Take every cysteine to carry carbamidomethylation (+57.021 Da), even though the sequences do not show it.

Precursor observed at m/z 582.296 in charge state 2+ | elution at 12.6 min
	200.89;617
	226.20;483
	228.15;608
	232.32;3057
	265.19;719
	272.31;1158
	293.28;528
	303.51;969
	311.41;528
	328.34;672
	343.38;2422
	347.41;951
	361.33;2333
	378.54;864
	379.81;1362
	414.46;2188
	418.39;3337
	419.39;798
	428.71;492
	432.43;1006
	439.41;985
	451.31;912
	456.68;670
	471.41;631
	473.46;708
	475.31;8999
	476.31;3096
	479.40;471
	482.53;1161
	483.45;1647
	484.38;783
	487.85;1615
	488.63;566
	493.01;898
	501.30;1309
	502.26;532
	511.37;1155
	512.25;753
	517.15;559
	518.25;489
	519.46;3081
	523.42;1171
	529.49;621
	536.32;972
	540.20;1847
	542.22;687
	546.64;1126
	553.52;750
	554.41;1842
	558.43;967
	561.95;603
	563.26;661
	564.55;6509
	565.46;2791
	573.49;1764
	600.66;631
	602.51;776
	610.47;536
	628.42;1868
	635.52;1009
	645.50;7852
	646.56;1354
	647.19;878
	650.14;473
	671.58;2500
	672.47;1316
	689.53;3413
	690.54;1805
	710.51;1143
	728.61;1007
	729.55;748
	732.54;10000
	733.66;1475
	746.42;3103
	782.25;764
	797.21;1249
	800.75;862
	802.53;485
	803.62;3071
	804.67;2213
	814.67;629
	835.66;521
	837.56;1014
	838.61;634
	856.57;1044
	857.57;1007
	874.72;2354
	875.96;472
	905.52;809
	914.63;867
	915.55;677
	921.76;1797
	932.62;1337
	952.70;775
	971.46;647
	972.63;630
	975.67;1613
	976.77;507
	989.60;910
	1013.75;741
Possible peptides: {"STTAASGLGWGR": "very high, 99%"}
Elemental formula: C49H78N16O17
Monoisotopic mass: 1162.5731 Da
Intensity explained: 54%
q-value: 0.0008
Protein match: TAR DNA-binding protein 43 (RBP2, Q1HDZ2)
Organism: Bombyx mori
Measured neutral mass: 1162.577 Da
Stretches of unproven order: S1-T2, G7-L8
Labelled peaks:
ion	m/z
y2	232.32
b3-18	272.31
b4-18	343.38
b4	361.33
y3	418.39
y3 isotope	419.39
b5	432.43
y4	475.31
y4 isotope	476.31
b6-18	501.30
b6-18 isotope	502.26
b6	519.46
b7-18	558.43
precursor-18^2	573.49
y6	645.50
y6 isotope	646.56
b8-18	671.58
b8-18 isotope	672.47
b8	689.53
b8 isotope	690.54
b9-18	728.61
y7	732.54
y7 isotope	733.66
b9	746.42
y8	803.62
y9-18	856.57
y9	874.72
b10-18	914.63
b10	932.62
y10	975.67
y10 isotope	976.77
b11	989.60

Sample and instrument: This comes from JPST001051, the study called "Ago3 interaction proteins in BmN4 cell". Sample source (organism): Bombyx mori. Sample conditions: strain: BmN4; material: cell lysate; extract: anti-Ago3 immunoprecipitate. The digest was prepared with trypsin. Fragment spectra were generated by CID and measured on LTQ Orbitrap Velos. The fragment scans are low resolution (about ±0.5 m/z).